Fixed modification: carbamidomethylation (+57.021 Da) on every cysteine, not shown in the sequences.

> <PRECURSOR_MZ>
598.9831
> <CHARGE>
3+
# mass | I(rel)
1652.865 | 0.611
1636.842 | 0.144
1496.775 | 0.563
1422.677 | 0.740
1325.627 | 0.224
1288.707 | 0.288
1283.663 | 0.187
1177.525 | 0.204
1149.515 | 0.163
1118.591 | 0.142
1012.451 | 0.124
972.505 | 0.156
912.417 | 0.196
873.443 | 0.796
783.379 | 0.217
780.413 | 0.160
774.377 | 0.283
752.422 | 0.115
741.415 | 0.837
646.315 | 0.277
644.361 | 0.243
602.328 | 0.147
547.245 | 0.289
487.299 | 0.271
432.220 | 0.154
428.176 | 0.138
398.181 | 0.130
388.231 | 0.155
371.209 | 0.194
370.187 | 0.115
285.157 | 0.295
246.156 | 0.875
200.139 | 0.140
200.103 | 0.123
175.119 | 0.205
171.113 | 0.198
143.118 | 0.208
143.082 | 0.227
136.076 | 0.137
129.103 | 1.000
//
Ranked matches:
* AVNITPAGSDQPPALSEK	60%
* something unlisted	40%
Fragment ions: 129.103 y1-H2O; 143.118 a2; 171.113 b2; 285.157 b3; 371.209 y7++; 644.361 y6; 741.415 y7

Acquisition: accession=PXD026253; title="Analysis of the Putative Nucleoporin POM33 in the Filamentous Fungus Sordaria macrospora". Sample organism: Sordaria macrospora. Enzymatic digestion was performed using trypsin. The measurements were made on Q Exactive HF. Peaks come from MaxQuant's processed lists, in which most multiply charged fragments are given as 1+.